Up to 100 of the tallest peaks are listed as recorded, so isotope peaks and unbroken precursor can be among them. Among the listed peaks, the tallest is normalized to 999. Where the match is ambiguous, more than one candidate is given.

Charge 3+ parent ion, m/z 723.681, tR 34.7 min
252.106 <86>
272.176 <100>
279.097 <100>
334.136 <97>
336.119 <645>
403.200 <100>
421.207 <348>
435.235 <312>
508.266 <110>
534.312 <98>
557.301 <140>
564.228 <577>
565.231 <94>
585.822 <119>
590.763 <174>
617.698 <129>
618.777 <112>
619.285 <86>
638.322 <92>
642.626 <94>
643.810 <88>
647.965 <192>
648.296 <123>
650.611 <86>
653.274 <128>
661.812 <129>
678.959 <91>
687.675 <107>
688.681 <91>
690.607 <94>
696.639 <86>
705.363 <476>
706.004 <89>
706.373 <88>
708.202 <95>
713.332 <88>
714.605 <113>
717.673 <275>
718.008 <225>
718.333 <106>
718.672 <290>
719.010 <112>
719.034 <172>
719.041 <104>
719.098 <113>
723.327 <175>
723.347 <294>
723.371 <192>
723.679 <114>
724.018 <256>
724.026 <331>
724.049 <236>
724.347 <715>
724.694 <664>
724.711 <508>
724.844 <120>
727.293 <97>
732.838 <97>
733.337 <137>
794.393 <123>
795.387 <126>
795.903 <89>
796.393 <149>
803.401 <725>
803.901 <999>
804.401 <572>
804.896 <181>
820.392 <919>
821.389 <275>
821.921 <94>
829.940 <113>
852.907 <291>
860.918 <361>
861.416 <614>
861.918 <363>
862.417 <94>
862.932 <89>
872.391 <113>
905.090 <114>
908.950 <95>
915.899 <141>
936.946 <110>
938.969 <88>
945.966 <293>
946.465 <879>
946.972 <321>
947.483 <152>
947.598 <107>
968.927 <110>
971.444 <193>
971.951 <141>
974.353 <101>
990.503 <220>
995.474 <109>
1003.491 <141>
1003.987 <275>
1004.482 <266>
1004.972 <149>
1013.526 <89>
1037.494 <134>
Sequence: YDGLDPEKFNGIDGNVYPR (confidence 0.99)
PTMs: none
Chemical formula: C97H141N25O32
Share of listed intensity explained: 47%
Bonds covered: 12 of 18
Protein match: Iron complex outermembrane recepter protein (SAMN02927916_0526, A0ABY0L924)
Precursor neutral mass: 2168.021 Da
Explained peaks:
272.176 y2 +PR
435.235 y3 +Y
534.312 y4 +V
705.363 y6 +GN
820.392 y7 +D
990.503 y9 +GI
803.401 y14++
860.918 y15++ +D
945.966 y17++ +GL
1003.491 y18++ +D
279.097 b2 +YD
336.119 b3 +G
564.228 b5 +LD
618.777 b11++
732.838 b13++ +ID
794.393 y14-H2O++
908.950 y16-NH3++
717.673 precursor-H2O+++
723.679 precursor+++
565.231 b5 iso1
706.373 y6 iso1
718.008 precursor-H2O+++ iso1
724.018 precursor+++ iso1
733.337 b13++ iso1
803.901 y14++ iso1
804.401 y14++ iso2
804.896 y14++ iso3
821.389 y7 iso1
861.416 y15++ iso1
861.918 y15++ iso2
862.417 y15++ iso3
1003.987 y18++ iso1
1004.482 y18++ iso2

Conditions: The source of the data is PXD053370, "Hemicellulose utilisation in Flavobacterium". Biological source: Flavobacterium sp. F52. Whole-cell proteomics of Flavobacterium strains grown on xyloglucan versus glucose as sole carbon source to identify the machinery for xyloglucan utilisation. Triplicate cultures were compared by label-free quantification, revealing an induced polysaccharide utilisation locus (XyGUL). Recorded for this sample: strain: DSM2064 (UW101); material: whole cells; medium: minimal A medium with xyloglucan. The protease used was trypsin. Measurements were performed with Orbitrap Fusion as the instrument.